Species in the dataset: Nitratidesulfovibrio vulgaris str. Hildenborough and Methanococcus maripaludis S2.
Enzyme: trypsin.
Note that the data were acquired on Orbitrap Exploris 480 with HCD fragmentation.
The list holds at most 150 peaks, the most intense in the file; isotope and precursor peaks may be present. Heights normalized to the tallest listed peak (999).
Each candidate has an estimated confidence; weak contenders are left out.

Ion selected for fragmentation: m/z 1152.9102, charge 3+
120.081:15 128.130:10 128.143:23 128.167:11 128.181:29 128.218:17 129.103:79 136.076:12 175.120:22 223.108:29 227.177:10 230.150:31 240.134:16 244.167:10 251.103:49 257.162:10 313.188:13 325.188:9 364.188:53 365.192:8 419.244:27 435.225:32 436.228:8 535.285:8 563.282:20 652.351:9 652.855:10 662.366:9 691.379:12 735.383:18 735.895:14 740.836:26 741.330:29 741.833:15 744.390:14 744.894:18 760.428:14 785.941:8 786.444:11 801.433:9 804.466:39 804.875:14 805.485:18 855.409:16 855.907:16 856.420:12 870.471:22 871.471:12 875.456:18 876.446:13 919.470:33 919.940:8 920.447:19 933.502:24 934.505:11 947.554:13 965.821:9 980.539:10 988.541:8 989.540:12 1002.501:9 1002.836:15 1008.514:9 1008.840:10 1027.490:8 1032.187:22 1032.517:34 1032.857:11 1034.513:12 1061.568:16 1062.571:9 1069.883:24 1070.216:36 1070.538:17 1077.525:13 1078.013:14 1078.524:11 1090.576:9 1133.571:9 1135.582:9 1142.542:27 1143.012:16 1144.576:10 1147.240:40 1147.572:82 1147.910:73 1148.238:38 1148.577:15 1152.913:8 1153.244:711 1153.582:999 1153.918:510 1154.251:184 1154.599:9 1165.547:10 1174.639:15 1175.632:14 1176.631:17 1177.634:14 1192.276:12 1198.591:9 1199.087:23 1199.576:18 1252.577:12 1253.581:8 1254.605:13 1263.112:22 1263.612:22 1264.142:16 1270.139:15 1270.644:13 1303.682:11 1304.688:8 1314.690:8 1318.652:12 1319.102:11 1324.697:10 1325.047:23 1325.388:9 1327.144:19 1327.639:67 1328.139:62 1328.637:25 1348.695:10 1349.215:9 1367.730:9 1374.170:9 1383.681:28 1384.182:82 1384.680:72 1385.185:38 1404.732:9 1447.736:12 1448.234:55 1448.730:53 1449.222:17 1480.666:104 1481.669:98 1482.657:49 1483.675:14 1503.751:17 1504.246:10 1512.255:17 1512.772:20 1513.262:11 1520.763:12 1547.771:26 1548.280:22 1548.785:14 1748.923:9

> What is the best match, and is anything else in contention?
SYLAQKIEQLETTLETKPMSMDQEKDMIR (99%)

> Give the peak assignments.
136.076 (Y immonium) | 175.120 (y1) | 223.108 (a2) | 230.150 (int TK) | 251.103 (b2) | 257.162 (int QK) | 313.188 (int LAQ) | 364.188 (b3) | 365.192 (b3 13C) | 419.244 (y3) | 435.225 (b4) | 436.228 (b4 13C) | 563.282 (b5) | 652.351 (b11++) | 652.855 (b11++ 13C) | 662.366 (y5) | 691.379 (b6) | 740.836 (y12++) | 744.390 (b13-H2O++) | 744.894 (b13-NH3++) | 786.444 (b7-H2O) | 801.433 (b14-NH3++) | 804.466 (b7) | 804.875 (y13++) | 855.409 (y14++) | 855.907 (y14++ 13C) | 919.470 (y7) | 919.940 (y15++) | 933.502 (b8) | 934.505 (b8 13C) | 1034.513 (y8) | 1061.568 (b9) | 1062.571 (b9 13C) | 1077.525 (y18++) | 1147.240 (precursor-NH3+++) | 1147.572 (precursor-NH3+++ 13C) | 1147.910 (precursor-NH3+++ 13C2) | 1148.238 (precursor-NH3+++ 13C3) | 1152.913 (precursor+++) | 1165.547 (y9) | 1174.639 (b10) | 1198.591 (y20++) | 1199.087 (y20++ 13C) | 1252.577 (y10) | 1253.581 (y10 13C) | 1303.682 (b11) | 1304.688 (b11 13C) | 1327.144 (y22++) | 1383.681 (y23++) | 1384.182 (y23++ 13C) | 1384.680 (y23++ 13C2) | 1385.185 (y23++ 13C3) | 1404.732 (b12) | 1447.736 (y24++) | 1480.666 (y12) | 1481.669 (y12 13C)

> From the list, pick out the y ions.
y1, y3, y5, y7, y8, y9, y10, y12, y13, y14, y15, y18, y20, y22, y23 and y24.

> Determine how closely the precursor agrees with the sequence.
The error is +2.9 ppm, given a calculated m/z of 1152.9068.

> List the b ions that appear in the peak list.
b2, b3, b4, b5, b6, b7, b8, b9, b10, b11 and b12.

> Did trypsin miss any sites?
Missed sites: 2, after K6 and K25.